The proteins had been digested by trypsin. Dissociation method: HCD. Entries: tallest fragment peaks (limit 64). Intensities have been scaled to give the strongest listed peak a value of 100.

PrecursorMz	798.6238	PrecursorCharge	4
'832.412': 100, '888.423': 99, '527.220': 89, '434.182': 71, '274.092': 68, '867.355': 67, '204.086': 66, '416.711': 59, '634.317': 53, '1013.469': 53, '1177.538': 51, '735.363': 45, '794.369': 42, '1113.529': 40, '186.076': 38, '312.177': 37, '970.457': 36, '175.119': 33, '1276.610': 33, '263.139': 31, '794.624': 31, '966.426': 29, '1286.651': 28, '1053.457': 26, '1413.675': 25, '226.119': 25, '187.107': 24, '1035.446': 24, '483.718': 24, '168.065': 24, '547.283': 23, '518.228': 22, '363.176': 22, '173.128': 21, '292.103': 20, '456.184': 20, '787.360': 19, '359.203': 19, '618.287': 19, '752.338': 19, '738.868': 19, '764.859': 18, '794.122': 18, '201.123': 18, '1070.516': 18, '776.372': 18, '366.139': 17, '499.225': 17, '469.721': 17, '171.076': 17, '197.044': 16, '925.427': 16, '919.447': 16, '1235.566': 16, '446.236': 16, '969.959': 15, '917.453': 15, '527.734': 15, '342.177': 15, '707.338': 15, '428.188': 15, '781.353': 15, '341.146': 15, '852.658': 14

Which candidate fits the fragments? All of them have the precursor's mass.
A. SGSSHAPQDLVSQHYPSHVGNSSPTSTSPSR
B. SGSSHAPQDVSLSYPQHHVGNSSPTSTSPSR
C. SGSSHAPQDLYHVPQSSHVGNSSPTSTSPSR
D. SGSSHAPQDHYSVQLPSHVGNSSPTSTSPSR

B

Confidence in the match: 0.99
Peak assignments: [(173.13, "int SL-CO"), (175.12, "y1"), (187.11, "int VS"), (201.12, "int SL"), (226.12, "int PQ"), (341.15, "int PQD"), (342.18, "y3-NH3"), (359.20, "y3"), (363.18, "int PQH"), (416.71, "y8++"), (428.19, "a5"), (434.18, "b9++"), (446.24, "y4"), (456.18, "b5"), (483.72, "b10++"), (499.23, "a6"), (518.23, "b11-H2O++"), (527.22, "b6"), (547.28, "y5"), (618.29, "b13-H2O++"), (634.32, "y6"), (707.34, "y14++"), (735.36, "y7"), (752.34, "b8"), (787.36, "b23+++"), (794.12, "prec-H2O++++"), (794.37, "prec-NH3++++"), (794.62, "prec-NH3++++ 13C"), (832.41, "y8"), (867.36, "b9"), (888.42, "y17++"), (919.45, "y9"), (966.43, "b10"), (969.96, "y18++"), (1013.47, "y19++"), (1035.45, "b11-H2O"), (1053.46, "b11"), (1113.53, "y21++"), (1177.54, "y12"), (1235.57, "b13-H2O"), (1276.61, "y13"), (1413.68, "y14")]